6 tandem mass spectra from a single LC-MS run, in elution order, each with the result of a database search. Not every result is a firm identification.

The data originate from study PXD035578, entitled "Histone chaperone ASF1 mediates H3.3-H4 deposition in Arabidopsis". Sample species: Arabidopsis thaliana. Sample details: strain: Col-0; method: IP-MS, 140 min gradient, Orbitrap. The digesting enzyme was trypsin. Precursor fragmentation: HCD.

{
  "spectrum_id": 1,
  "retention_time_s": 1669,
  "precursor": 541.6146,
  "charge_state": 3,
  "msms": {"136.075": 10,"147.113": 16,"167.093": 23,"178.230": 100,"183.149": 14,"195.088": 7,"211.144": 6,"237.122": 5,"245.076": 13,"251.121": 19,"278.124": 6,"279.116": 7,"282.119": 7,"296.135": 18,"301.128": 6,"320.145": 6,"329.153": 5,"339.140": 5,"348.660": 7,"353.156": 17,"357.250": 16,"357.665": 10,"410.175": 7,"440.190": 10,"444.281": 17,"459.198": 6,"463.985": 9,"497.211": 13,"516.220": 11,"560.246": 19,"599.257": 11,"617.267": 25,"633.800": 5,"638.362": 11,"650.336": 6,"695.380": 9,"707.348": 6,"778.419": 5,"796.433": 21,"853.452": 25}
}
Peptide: [Carbamidomethyl]-TGHYTPISAGHSPLK
Reliability: doubtful
Could also be: TGHYTPISAGH[Carbamidomethyl]SPLK - doubtful; TGH[Carbamidomethyl]YTPISAGHSPLK - doubtful
Fragment ions, taking the likeliest candidate: 136.075: imm(Y), 147.113: y_1, 282.119: internal GHS, 348.660: b_6-H2O 2+, 353.156: b_3, 357.250: y_3, 357.665: b_6 2+, 444.281: y_4, 459.198: internal GHYT, 516.220: b_4, 599.257: b_5-H2O, 617.267: b_5, 633.800: b_12 2+, 638.362: y_6, 778.419: y_8-H2O, 796.433: y_8

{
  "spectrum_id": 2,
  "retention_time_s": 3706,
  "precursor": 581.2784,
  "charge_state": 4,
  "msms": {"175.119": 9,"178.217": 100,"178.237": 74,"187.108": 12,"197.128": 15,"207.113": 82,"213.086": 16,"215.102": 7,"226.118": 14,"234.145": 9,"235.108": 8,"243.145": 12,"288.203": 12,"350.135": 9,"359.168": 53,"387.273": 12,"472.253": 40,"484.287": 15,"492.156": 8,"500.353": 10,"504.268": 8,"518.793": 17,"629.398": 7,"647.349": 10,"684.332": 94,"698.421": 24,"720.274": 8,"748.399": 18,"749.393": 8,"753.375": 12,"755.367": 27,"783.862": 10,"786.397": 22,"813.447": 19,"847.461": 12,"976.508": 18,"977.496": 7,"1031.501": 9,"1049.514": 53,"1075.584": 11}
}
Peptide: RSDIPDAPSC[Carbamidomethyl]M[Oxidation]VEVTYHLSK with an M+1 precursor
Reliability: confident
Order not fixed by the main ion series: R1-D3, P5-D6, P8-M11, H17-L18, S19-K20
Fragment ions: 234.145: y_2, 359.168: b_3, 472.253: b_4, 484.287: y_4, 492.156: internal PSC[Carbamidomethyl]M[Oxidation], 647.349: y_5, 684.332: b_6, 720.274: internal PSC[Carbamidomethyl]M[Oxidation]VE, 748.399: y_6, 755.367: b_7, 783.862: y_13 2+, 847.461: y_7, 976.508: y_8, 1075.584: y_9

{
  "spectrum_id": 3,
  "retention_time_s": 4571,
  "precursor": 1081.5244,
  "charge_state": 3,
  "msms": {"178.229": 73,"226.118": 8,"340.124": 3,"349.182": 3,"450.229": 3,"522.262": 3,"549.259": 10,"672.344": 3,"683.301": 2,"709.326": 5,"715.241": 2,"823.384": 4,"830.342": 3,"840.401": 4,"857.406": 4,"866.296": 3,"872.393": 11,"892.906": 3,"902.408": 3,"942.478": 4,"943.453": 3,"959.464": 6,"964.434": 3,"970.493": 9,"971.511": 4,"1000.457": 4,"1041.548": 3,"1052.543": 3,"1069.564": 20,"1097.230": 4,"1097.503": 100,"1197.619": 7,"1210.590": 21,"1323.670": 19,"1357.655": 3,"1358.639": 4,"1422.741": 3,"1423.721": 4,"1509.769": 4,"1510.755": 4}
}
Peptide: KTGQQEGQLVQC[Carbamidomethyl]SNSSSVLLPQYC[Carbamidomethyl]VTSSR with an M+1 precursor
Reliability: confident
Order not fixed by the main ion series: K1-Q8, S13-S15, C24-V25, S27-R29
Fragment ions: 226.118: internal PQ, 349.182: y_3, 450.229: y_4, 549.259: y_9 2+, 709.326: y_6, 823.384: b_15 2+, 857.406: b_8, 872.393: y_7, 970.493: b_9, 1000.457: y_8, 1052.543: b_10-NH3, 1069.564: b_10, 1097.503: y_9, 1197.619: b_11, 1210.590: y_10, 1323.670: y_11, 1357.655: b_12, 1422.741: y_12, 1509.769: y_13

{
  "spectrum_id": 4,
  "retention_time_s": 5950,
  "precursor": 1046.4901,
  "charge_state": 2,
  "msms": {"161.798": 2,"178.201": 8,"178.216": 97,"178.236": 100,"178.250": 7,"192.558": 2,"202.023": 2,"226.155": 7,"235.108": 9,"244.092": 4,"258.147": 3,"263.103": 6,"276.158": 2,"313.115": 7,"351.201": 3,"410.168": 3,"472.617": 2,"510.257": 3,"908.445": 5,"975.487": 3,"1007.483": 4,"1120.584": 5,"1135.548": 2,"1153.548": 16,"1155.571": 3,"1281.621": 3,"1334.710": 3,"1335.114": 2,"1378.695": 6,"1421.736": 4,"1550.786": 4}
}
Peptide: DFFSDTPKPVFNGESFEK with an M+1 precursor
Reliability: fairly confident
Order not fixed by the main ion series: D1-F2, S4-T6, P7-K8, P9-F11, N12-E14, S15-F16, E17-K18
Fragment ions: 235.108: a_2, 258.147: y_2-H2O, 263.103: b_2, 276.158: y_2, 410.168: b_3, 510.257: y_4, 1135.548: y_10-H2O, 1153.548: y_10, 1281.621: b_11, 1378.695: y_12

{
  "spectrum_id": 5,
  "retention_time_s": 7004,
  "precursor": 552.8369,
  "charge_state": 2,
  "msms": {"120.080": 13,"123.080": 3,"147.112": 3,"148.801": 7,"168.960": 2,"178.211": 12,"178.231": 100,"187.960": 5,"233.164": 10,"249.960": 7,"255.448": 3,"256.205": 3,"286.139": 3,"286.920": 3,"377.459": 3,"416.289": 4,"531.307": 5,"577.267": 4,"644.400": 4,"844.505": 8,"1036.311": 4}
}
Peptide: IFSLIDGLVK
Reliability: fairly confident
Order not fixed by the main ion series: I1-F2, S3-L4, G7-V9
Fragment ions: 120.080: imm(F), 147.112: y_1, 233.164: a_2, 286.139: internal IDG, 416.289: y_4, 531.307: y_5, 644.400: y_6, 844.505: y_8

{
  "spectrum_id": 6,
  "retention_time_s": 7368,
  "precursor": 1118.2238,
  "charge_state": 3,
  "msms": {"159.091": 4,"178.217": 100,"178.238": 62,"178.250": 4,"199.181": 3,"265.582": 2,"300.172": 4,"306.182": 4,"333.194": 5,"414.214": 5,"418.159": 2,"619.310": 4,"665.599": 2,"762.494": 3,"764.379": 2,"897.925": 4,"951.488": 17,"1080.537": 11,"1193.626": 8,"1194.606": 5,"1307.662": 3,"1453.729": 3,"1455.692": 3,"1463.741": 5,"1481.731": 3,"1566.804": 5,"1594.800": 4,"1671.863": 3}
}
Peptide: LWNVPRPSLEDSSISSENFIEPSATYVWK with an M+1 precursor
Reliability: fairly confident
Order not fixed by the main ion series: L1-W2, V4-D11, S15-F19, P22-V27, W28-K29
Fragment ions: 159.091: imm(W), 300.172: b_2, 333.194: y_2, 414.214: b_3, 418.159: internal SSEN, 619.310: internal PSATYV, 951.488: y_8, 1080.537: y_9, 1193.626: y_10, 1307.662: b_11, 1463.741: b_13-H2O, 1481.731: b_13, 1594.800: b_14